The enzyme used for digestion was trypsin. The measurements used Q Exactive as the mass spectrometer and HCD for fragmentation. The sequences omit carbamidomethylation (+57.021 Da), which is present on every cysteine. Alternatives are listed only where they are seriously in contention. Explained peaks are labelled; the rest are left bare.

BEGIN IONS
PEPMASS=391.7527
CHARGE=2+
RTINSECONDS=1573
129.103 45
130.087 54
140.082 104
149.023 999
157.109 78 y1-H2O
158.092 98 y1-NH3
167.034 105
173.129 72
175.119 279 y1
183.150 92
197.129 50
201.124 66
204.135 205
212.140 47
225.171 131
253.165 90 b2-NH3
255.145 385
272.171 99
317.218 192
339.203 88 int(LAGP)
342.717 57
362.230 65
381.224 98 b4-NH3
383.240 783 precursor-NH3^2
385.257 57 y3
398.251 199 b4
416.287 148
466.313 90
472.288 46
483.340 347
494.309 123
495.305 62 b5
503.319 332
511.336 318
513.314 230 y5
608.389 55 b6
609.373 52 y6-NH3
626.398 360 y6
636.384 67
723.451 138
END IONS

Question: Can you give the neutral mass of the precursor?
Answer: The calculation (m/z − 1.00728) × 2 returns 781.491 Da.

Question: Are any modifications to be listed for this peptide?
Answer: No, there is none to report.

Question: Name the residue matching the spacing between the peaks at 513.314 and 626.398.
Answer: The peaks are 113.084 apart, matching leucine or isoleucine (L/I) with residue mass 113.084.

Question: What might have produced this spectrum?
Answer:
1. RLAGPLR (confidence 98%)